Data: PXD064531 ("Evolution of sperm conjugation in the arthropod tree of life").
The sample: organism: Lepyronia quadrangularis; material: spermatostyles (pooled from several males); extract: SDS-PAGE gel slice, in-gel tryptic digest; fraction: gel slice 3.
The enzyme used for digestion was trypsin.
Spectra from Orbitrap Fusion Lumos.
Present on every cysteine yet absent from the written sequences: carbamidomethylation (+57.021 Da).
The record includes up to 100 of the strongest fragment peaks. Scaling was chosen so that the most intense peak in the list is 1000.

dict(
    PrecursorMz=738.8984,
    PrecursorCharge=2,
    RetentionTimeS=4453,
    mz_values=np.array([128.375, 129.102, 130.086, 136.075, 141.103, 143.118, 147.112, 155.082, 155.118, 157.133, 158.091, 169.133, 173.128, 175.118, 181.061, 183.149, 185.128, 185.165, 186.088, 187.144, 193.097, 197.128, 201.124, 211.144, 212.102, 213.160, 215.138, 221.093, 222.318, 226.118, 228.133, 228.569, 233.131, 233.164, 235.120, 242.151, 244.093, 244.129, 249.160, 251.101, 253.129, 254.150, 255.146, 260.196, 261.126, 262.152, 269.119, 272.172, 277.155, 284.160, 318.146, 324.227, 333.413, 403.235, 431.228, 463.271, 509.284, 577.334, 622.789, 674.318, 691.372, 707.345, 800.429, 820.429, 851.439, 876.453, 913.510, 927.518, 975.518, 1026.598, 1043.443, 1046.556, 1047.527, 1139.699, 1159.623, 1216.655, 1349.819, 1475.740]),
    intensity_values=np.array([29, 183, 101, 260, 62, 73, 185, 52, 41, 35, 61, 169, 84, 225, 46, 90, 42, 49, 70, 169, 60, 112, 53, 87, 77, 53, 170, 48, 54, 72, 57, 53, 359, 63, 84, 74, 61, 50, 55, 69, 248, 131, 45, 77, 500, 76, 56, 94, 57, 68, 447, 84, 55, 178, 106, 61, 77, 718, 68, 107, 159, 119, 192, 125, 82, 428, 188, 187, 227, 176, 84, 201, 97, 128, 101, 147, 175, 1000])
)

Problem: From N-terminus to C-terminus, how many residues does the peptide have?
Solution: Peptide length = 14 residues.

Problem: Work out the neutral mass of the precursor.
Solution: 1475.782 Da, the result of (m/z minus 1.00728) times 2.

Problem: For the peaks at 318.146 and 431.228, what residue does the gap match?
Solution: It works out to 113.082, which fits leucine or isoleucine (L/I) (residue mass 113.084).

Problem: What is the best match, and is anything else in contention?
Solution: M(ox)LGIAVGQNPGYLK - high, 99%

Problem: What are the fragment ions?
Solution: 147.11 is y1; 260.20 is y2; 577.33 is y5; 691.37 is y6; 876.45 is y8; 975.52 is y9; 1046.56 is y10; 1159.62 is y11; 1216.66 is y12; 261.13 is b2; 318.15 is b3; 431.23 is b4; 129.10 is y1-H2O; 130.09 is y1-NH3; 197.13 is b2-CH4SO; 254.15 is b3-CH4SO; 233.13 is a2; 403.24 is a4; 228.13 is internal-AVG; 242.15 is internal-GIA; 136.08 is immonium Y

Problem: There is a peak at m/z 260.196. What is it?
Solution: The peak at m/z 260.196 belongs to y2, i.e. the last 2 residues (LK), charge 1+.

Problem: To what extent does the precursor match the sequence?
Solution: theoretical_mz=738.8976; error=+1.1 ppm.